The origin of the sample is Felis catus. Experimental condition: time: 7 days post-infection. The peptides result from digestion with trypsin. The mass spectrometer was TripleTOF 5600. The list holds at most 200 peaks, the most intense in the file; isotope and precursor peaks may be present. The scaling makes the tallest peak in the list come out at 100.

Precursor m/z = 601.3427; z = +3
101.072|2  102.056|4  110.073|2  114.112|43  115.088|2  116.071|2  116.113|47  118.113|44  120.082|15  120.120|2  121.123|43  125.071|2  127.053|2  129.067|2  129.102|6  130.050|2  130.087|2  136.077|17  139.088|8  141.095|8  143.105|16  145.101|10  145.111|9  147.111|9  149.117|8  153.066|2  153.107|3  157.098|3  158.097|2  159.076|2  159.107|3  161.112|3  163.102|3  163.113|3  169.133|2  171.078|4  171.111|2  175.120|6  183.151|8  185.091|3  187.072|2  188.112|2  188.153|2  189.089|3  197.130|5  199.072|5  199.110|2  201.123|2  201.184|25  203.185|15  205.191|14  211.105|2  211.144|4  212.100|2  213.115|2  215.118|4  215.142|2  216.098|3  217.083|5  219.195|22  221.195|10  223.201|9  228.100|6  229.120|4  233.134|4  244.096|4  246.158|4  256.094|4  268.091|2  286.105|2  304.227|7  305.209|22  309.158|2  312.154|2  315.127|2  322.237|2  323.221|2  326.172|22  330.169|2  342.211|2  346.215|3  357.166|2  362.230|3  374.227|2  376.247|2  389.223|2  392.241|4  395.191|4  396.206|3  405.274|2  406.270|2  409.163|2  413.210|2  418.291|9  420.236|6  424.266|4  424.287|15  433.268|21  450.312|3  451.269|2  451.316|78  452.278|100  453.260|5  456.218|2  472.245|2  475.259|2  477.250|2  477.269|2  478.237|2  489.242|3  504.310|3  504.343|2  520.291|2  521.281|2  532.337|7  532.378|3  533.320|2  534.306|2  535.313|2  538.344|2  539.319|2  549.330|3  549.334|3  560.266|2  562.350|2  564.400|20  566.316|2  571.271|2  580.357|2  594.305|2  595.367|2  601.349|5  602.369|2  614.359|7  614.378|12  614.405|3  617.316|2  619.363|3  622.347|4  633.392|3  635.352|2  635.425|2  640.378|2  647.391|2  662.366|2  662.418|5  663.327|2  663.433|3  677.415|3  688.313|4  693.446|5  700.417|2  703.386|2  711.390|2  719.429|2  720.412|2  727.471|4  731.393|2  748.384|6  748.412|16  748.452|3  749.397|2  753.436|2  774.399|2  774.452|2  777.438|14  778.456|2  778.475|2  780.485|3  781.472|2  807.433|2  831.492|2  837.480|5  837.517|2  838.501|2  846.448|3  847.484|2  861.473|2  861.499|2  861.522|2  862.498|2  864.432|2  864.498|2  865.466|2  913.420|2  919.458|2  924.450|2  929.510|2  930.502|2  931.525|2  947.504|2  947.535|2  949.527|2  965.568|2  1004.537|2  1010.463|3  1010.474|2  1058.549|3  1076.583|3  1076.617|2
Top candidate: (itraq8)-FPLDSTGSELK(itraq8) (prob. 0.99)
Chemical formula: C67[13C]14H132N18[15N]2O25; Explained intensity: 39%; Backbone bonds with an ion: 8 of 10; From protein: Ubiquitin-like domain-containing protein (UBFD1, A0ABI7ZP53); Location: 102-112; Neutral mass: 1801.006 Da; Order not fixed by the main ion series: S5-G7
Peaks accounted for: 102.056 immonium E, 114.112 reporter, 116.113 reporter, 118.113 reporter, 120.120 reporter, 121.123 reporter, 326.172 int PLD, 424.287 a1, 451.316 y1, 452.278 b1, 549.334 b2, 564.400 y2, 571.271 int PLDSTG, 662.418 b3, 693.446 y3, 777.438 b4, 780.485 y4, 947.504 b6-H2O, 1004.537 b7-H2O